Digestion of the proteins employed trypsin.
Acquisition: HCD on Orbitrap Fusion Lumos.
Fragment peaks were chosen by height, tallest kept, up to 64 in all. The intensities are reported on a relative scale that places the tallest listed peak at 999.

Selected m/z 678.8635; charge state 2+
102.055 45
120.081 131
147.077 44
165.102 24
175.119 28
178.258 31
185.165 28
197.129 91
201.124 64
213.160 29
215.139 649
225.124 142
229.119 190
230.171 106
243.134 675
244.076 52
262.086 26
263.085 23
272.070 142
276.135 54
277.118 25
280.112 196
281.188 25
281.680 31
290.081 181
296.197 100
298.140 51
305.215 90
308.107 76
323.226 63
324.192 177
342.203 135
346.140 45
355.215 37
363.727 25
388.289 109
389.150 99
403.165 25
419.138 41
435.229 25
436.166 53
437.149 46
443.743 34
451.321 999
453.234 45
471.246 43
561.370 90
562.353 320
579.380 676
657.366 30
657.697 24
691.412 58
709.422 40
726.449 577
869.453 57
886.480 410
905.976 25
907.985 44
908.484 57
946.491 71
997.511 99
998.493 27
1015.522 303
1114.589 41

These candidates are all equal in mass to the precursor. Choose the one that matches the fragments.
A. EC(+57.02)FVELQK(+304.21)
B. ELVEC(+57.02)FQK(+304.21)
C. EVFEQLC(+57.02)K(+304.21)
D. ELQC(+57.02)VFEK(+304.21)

B = ELVEC(+57.02)FQK(+304.21). b and y ions matched in the spectrum: 4 for A, 10 for B, 2 for C and 3 for D.

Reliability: confident, 99%
Fragment matches:
102.055  a1
120.081  immonium F
185.165  LV-CO internal
201.124  VE-CO internal
213.160  LV internal
215.139  a2
225.124  b2-H2O
229.119  VE internal
243.134  b2
262.086  EC(+57.02)-CO internal
272.070  EC(+57.02)-H2O internal
276.135  FQ internal
280.112  C(+57.02)F-CO internal
290.081  EC(+57.02) internal
305.215  intact tag
308.107  C(+57.02)F internal
324.192  b3-H2O
342.203  b3
389.150  VEC(+57.02) internal
419.138  EC(+57.02)F-H2O internal
435.229  y4-NH3^2+
436.166  C(+57.02)FQ internal
437.149  EC(+57.02)F internal
443.743  y4^2+
451.321  y1
453.234  b4-H2O
471.246  b4
561.370  y2-H2O
562.353  y2-NH3
579.380  y2
709.422  y3-NH3
726.449  y3
869.453  y4-NH3
886.480  y4
997.511  y5-H2O
998.493  y5-NH3
1015.522  y5
1114.589  y6